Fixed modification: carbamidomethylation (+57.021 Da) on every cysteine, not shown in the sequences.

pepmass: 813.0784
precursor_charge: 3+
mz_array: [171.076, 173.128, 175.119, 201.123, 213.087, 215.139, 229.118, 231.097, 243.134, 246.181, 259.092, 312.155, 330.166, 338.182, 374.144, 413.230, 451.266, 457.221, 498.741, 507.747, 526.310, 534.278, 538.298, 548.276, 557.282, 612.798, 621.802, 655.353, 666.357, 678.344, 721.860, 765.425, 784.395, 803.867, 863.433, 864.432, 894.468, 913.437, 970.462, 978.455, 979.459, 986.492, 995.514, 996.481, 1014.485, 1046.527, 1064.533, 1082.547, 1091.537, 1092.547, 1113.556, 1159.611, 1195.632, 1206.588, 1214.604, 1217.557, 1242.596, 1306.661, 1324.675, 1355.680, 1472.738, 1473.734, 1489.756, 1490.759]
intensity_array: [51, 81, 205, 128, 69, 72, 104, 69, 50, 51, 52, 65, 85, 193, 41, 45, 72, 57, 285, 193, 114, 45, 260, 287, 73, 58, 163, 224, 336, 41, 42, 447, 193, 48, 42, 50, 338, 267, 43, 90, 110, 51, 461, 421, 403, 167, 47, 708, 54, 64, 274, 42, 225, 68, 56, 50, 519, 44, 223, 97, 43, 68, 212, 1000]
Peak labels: 173.128 (int. TV-CO) | 175.119 (y1) | 201.123 (int. TV) | 213.087 (int. Q[Deamidated]T-H2O) | 215.139 (int. LE-CO) | 229.118 (int. VE) | 231.097 (int. Q[Deamidated]T) | 243.134 (int. LE) | 259.092 (int. EE) | 312.155 (int. Q[Deamidated]TV-H2O) | 330.166 (int. Q[Deamidated]TV) | 338.182 (y2) | 413.230 (b3) | 451.266 (y3) | 457.221 (b7++) | 498.741 (b8-H2O++) | 507.747 (b8++) | 526.310 (b4) | 538.298 (y4) | 548.276 (b9-H2O++) | 557.282 (b9++) | 612.798 (b10-H2O++) | 621.802 (b10++) | 655.353 (b5) | 666.357 (y5) | 678.344 (b11++) | 721.860 (b12++) | 765.425 (y6) | 784.395 (b6) | 894.468 (y7) | 913.437 (b7) | 986.492 (a8) | 995.514 (y8) | 996.481 (b8-H2O) | 1014.485 (b8) | 1064.533 (y9-H2O) | 1082.547 (y9) | 1113.556 (b9) | 1195.632 (y10) | 1214.604 (a10) | 1242.596 (b10) | 1306.661 (y11-H2O) | 1324.675 (y11) | 1355.680 (b11)
Potential peptides:
1) RQQLEEQ[Deamidated]TVELSTEVQSLYR [99%]
Backbone bonds with an ion: 17 of 19; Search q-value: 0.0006; Protein match: DNA repair protein RAD50 (RAD50, Q92878); Residues: 884-903; Measured neutral mass: 2436.213 Da

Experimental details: Species of origin: Homo sapiens. Crosslinking mass spectrometry of purified recombinant human MRE11-RAD50-NBS1 (MRN) complex bound to DNA in the presence of ATM, to support cryo-EM structural models of DNA end sensing. One crosslinked gel sample was injected twice with two stepped collision energy settings. The sample: material: purified recombinant MRN complex with ATM and DNA; strain: Expi293F (expression host); treatment: BS3 crosslinking with 80 bp dsDNA, ATP and ATM; extract: in-gel trypsin digest. Digested with trypsin. The experiment used Orbitrap Exploris 480 as its mass spectrometer. The peak lists were processed by MaxQuant, which moves fragments of known charge to their 1+ m/z.